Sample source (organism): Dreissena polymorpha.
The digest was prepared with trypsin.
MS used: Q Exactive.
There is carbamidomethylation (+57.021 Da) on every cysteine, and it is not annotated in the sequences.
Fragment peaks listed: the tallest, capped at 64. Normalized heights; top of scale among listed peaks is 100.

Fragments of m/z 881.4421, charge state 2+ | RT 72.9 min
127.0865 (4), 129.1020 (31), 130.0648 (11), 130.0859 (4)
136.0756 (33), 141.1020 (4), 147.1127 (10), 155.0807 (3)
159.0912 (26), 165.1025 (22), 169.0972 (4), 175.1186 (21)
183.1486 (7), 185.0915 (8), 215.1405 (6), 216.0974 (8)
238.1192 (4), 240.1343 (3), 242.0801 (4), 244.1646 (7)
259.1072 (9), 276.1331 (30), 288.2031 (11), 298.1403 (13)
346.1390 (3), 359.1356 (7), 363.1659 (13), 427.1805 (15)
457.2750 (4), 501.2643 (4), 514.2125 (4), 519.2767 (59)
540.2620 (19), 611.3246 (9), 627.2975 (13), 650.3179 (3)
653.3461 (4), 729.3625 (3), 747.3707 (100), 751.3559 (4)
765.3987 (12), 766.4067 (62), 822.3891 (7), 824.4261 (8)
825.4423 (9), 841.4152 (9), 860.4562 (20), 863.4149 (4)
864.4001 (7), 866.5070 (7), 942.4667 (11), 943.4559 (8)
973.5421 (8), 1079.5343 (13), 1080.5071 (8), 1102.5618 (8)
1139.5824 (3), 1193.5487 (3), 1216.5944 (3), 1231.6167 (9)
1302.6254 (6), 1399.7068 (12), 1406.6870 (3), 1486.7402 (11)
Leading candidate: FQSPAEELIPMPSTSK
Assignment confidence: firm, 99%
Formula: C78H124N18O26S; Calculated mass: 1760.8655 Da; Mass error: +2.4 ppm; Intensity explained: 49%; Bonds covered: 10 of 15; Source protein: Uncharacterized protein (DPMN_097163, A0A9D4LA25)
Ion assignments: 747.3707 = y7; 519.2767 = y5; 129.1020 = y1-H2O; 276.1331 = b2; 860.4562 = y8; 540.2620 = PAEEL internal; 427.1805 = PAEE internal; 363.1659 = b3; 298.1403 = PAE internal; 1399.7068 = y13; 1486.7402 = y14; 147.1127 = y1; 259.1072 = b2-NH3; 1231.6167 = y11; 1102.5618 = y10; 973.5421 = y9; 653.3461 = PAEELI internal; 501.2643 = y5-H2O; 130.0859 = y1-NH3; 346.1390 = b3-NH3; 729.3625 = y7-H2O; 650.3179 = y6